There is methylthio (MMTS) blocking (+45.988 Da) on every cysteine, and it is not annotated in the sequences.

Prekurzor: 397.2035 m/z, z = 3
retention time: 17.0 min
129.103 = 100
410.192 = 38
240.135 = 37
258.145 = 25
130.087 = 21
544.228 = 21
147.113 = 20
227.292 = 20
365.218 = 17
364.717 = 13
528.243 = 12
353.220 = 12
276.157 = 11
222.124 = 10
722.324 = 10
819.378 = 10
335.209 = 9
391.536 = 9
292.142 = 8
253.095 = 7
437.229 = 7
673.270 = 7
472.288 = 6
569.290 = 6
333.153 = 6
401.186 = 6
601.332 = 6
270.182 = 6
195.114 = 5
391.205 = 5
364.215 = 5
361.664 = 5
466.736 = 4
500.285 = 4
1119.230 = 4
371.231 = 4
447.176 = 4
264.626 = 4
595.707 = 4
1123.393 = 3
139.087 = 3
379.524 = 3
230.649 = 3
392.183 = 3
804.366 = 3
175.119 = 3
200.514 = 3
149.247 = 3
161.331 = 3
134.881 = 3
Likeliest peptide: EKLPGHHDEK (very high)
Precursor mass error: -0.1 ppm
Explained intensity: 69%
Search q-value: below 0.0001
Protein: Dehydrin COR47 (COR47, P31168)
Annotated peaks: 129.103 is y1-H2O+, 130.087 is y1-NH3+, 147.113 is y1+, 240.135 is b2-H2O+, 253.095 is int(HD), 258.145 is b2+, 264.626 is y4++, 276.157 is y2+, 292.142 is int(PGH), 333.153 is y5++, 353.220 is b3-H2O+, 361.664 is y6++, 371.231 is b3+, 391.205 is precursor-H2O+++, 401.186 is y7-H2O++, 410.192 is y7++, 447.176 is int(GHHD), 466.736 is y8++, 528.243 is y4+, 544.228 is int(PGHHD), 673.270 is int(PGHHDE), 722.324 is y6+, 819.378 is y7+

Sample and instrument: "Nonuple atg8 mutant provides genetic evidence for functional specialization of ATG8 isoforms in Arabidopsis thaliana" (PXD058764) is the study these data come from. The sample under study is from Arabidopsis thaliana. Conditions of this sample: strain: Col-0; material: seedlings, 7-day-old; extract: streptavidin pull-down of biotinylated proteins, on-bead trypsin digest. The peptides result from digestion with trypsin. The mass spectrometer used was Orbitrap Exploris 480, with HCD as the fragmentation method.